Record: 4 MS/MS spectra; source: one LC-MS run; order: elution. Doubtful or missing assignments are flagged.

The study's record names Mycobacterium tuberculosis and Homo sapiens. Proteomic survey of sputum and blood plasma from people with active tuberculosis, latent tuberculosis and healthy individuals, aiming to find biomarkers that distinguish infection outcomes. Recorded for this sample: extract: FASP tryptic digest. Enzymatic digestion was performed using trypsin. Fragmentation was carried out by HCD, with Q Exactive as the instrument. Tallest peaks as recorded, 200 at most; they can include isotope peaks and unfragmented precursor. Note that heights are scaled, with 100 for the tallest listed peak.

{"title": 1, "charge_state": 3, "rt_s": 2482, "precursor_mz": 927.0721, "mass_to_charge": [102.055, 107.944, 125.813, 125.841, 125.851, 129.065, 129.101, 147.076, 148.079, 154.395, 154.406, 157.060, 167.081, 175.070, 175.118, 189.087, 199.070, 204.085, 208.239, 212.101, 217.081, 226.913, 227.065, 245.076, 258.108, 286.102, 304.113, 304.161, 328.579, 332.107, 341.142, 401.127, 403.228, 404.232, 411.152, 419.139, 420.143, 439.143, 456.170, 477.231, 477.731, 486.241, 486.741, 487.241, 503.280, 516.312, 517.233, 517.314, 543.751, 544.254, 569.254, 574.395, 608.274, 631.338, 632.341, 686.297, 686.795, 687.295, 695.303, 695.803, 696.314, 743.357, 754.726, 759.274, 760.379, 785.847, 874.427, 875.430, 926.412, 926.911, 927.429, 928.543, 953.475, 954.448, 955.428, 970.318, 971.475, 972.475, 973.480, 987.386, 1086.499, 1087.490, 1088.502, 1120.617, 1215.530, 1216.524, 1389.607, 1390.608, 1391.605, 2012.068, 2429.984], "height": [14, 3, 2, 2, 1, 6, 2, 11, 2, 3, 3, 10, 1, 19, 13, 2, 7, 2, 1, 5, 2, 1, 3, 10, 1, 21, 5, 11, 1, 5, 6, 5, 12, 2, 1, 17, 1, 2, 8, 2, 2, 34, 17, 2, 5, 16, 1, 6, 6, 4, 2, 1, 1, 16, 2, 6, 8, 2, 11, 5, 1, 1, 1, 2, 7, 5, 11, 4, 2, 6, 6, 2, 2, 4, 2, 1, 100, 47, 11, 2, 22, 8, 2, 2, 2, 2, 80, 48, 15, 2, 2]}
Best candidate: unknown

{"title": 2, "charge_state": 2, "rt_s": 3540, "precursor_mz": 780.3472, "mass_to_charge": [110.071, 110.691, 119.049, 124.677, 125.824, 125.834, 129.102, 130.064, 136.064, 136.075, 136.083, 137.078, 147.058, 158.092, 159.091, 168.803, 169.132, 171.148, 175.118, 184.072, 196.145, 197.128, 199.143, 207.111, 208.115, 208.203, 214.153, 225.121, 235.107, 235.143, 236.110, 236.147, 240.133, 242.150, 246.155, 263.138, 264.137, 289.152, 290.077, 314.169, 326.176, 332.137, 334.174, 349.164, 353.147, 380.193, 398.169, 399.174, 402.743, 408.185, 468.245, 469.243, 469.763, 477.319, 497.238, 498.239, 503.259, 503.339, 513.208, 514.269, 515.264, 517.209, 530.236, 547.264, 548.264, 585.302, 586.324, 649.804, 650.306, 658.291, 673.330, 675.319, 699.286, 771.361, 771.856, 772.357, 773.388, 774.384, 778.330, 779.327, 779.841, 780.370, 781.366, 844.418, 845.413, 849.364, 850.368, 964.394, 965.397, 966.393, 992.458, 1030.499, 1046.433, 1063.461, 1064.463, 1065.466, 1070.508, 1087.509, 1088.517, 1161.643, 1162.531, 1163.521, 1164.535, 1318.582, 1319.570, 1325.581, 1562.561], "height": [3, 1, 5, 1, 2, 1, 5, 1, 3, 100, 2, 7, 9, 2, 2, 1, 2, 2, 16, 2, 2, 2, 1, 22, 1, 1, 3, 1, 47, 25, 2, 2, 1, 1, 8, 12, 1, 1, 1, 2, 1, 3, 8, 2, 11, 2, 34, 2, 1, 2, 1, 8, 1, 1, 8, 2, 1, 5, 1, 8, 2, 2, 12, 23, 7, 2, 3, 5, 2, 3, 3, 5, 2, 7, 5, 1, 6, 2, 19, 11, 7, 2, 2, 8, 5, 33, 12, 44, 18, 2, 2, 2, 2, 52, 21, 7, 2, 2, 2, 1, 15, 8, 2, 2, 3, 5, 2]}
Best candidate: YAYVVDACQPTC[Propionamide]R
Reliability: likely
Interpreted peaks: [(136.08, "Y immonium"), (137.08, "Y immonium 13C"), (158.09, "y1-NH3"), (171.15, "internal-VV-CO"), (175.12, "y1"), (199.14, "internal-VV"), (207.11, "a2"), (208.12, "a2 13C"), (235.11, "b2"), (235.14, "internal-YV-CO"), (236.11, "b2 13C"), (236.15, "internal-YV-CO 13C"), (263.14, "internal-YV"), (290.08, "internal-DAC"), (314.17, "internal-VVD"), (332.14, "y2-NH3"), (334.17, "internal-AYV"), (349.16, "y2"), (398.17, "b3"), (399.17, "b3 13C"), (469.24, "a4"), (497.24, "b4"), (498.24, "b4 13C"), (530.24, "y4-NH3"), (547.26, "y4"), (548.26, "y4 13C"), (658.29, "y5-NH3"), (675.32, "y5"), (778.33, "y6"), (779.33, "y6 13C"), (849.36, "y7"), (850.37, "y7 13C"), (964.39, "y8"), (965.40, "y8 13C"), (966.39, "y8 13C2"), (1046.43, "y9-NH3"), (1063.46, "y9"), (1064.46, "y9 13C"), (1065.47, "y9 13C2"), (1162.53, "y10"), (1325.58, "y11")]

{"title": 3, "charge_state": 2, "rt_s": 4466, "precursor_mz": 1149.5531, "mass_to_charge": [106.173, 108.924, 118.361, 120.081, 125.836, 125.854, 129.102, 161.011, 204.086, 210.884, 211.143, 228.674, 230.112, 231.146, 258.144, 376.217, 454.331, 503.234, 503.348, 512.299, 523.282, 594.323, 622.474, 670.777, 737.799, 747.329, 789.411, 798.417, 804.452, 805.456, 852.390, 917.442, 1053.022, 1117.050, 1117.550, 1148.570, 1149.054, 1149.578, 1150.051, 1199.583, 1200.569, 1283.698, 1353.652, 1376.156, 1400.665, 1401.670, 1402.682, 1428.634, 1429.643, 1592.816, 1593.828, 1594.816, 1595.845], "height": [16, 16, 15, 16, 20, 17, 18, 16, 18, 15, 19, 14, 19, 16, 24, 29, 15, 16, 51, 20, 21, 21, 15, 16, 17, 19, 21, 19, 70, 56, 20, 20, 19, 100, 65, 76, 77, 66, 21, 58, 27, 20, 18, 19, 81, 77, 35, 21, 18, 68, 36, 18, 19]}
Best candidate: KGDTFSCM[Oxidation]VGHEALPLAFTQK with an M+2 precursor
Reliability: possible
Interpreted peaks: [(120.08, "F immonium"), (129.10, "y1-H2O"), (258.14, "y2-NH3"), (376.22, "y3"), (523.28, "y4"), (594.32, "y5"), (804.45, "y7"), (805.46, "y7 13C")]

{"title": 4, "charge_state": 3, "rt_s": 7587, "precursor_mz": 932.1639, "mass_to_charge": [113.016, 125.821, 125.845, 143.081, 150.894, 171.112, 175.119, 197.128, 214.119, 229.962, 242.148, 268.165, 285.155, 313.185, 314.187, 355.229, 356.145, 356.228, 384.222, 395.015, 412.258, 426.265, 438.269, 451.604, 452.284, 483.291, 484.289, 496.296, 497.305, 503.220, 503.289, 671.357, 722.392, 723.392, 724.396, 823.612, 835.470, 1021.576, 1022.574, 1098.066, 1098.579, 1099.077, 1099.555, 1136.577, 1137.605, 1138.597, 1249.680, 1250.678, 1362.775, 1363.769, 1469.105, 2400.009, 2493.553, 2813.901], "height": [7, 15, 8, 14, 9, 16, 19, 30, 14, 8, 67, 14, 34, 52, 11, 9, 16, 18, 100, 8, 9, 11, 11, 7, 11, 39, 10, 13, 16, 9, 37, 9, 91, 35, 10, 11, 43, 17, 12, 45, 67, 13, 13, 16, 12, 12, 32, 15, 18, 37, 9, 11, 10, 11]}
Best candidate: unassigned